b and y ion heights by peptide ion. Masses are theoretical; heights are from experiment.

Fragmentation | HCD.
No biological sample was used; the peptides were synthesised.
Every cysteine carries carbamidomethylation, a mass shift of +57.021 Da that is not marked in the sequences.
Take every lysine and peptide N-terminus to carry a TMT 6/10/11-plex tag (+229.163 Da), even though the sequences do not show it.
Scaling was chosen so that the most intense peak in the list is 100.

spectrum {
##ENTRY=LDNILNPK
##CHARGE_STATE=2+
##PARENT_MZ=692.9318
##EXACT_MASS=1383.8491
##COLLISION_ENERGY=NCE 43
m/z  Abundance (%)  assignment
343.2543  16  b1
376.2757  25  y1
458.2812  51  b2
473.3285  100  y2
572.3242  56  b3
587.3714  16  y3
685.4082  32  b4
700.4555  9  y4
798.4922  20  b5
813.5396  2  y5
912.5352  17  b6
927.5825  2  y6
1042.6094  2  y7
}

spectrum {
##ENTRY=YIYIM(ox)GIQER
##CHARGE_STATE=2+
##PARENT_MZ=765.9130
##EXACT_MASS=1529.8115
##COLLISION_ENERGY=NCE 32
m/z  Abundance (%)  assignment
175.1190  61  y1
304.1616  4  y2
393.2336  100  b1
432.2201  3  y3
506.3176  63  b2
669.3809  59  b3
749.3610  6  y6
782.4650  48  b4
862.4451  4  y7
929.5004  8  b5
986.5219  13  b6
1025.5084  9  y8
1099.6060  7  b7
1138.5925  11  y9
1356.7070  8  b9
}

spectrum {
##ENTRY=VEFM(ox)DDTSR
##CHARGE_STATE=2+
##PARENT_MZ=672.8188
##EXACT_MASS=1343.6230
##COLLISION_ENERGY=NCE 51
m/z  Abundance (%)  assignment
175.1190  100  y1
262.1510  51  y2
329.2386  59  b1
363.1987  65  y3
458.2812  71  b2
478.2256  26  y4
593.2526  4  y5
605.3496  18  b3
}

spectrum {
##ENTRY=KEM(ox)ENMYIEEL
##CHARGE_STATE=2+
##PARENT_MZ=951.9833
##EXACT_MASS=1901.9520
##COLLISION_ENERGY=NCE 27
m/z  Abundance (%)  assignment
132.1019  6  y1
261.1445  4  y2
390.1871  4  y3
503.2711  3  y4
553.7994  8  b5^2+
587.4281  5  b1
619.3197  36  b6^2+
666.3345  1  y5
700.8514  100  b7^2+
716.4707  3  b2
757.3934  86  b8^2+
821.9147  87  b9^2+
886.4360  78  b10^2+
992.5487  1  b4
1106.5917  3  b5
1237.6321  5  b6
1400.6954  5  b7
1513.7795  3  b8
}

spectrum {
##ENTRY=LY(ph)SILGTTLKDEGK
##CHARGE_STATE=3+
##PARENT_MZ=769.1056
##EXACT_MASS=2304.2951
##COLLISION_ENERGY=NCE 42
m/z  Abundance (%)  assignment
343.2543  90  b1
376.2757  91  y1
433.2972  86  y2
517.8160  20  y5^2+
562.3398  100  y3
574.3580  15  y6^2+
586.2839  35  b2
624.8818  18  y7^2+
673.3160  57  b3
675.4056  18  y8^2+
677.3668  55  y4
703.9164  39  y9^2+
760.4584  24  y10^2+
786.4000  56  b4
814.9751  8  b10^2+
817.0005  13  y11^2+
860.5165  20  y12^2+
872.4885  26  b11^2+
899.4841  39  b5
956.5056  17  b6
965.5206  6  b13^2+
1034.6246  38  y5
1147.7087  8  y6
1406.8256  21  y9
1519.9095  10  y10
}

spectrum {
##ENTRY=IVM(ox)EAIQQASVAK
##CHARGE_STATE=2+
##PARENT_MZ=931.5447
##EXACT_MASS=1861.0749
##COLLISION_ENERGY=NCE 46
m/z  Abundance (%)  assignment
343.2543  100  b1
376.2757  39  y1
442.3227  54  b2
447.3128  40  y2
546.3813  11  y3
589.3581  5  b3
633.4133  17  y4
704.4504  11  y5
718.4007  10  b4
789.4378  8  b5
832.5090  5  y6
902.5219  2  b6
960.5676  3  y7
}

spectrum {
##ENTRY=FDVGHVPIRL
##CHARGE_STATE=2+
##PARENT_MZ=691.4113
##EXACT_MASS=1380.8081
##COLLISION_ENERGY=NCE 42
m/z  Abundance (%)  assignment
132.1019  1  y1
288.2030  11  y2
377.2386  19  b1
393.2108  46  b5^2+
401.2871  2  y3
442.7450  10  b6^2+
491.2714  6  b7^2+
492.2656  100  b2
498.3398  40  y4
591.3340  20  b3
597.4083  9  y5
625.8640  5  b9^2+
648.3555  81  b4
734.4672  6  y6
785.4144  67  b5
791.4886  15  y7
884.4828  19  b6
890.5571  49  y8
1005.5840  10  y9
}